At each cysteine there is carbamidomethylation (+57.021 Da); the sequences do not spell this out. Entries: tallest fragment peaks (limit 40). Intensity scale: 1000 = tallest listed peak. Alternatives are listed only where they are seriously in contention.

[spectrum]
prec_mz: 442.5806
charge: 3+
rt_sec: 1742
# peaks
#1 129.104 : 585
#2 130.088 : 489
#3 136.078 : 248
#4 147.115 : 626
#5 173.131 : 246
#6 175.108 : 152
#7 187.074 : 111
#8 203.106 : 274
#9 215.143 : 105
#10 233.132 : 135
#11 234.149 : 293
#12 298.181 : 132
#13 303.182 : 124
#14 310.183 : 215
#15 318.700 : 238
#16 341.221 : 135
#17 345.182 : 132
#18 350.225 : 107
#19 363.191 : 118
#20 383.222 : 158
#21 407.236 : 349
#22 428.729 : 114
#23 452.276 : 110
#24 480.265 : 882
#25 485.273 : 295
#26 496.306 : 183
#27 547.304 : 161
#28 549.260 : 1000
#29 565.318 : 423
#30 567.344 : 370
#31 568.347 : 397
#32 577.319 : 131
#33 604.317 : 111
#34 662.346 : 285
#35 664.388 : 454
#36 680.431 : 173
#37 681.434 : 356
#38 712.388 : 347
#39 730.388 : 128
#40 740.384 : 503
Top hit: VIHSQVIGEESK
Confidence in the match: 99%
Also possible: none close
Error: +16.0 ppm; Explained intensity: 42%
Fragment ions: 147.115: y1, 234.149: y2, 363.191: y3, 549.260: y5, 662.346: y6, 350.225: b3, 565.318: b5, 664.388: b6, 129.104: y1-18, 130.088: y1-17, 345.182: y3-18, 547.304: b5-18, 341.221: internal-QVI

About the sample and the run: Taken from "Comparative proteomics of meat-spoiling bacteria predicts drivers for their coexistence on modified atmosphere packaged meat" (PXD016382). For digestion, trypsin was used. Instrument = Q Exactive HF-X; fragmentation = HCD.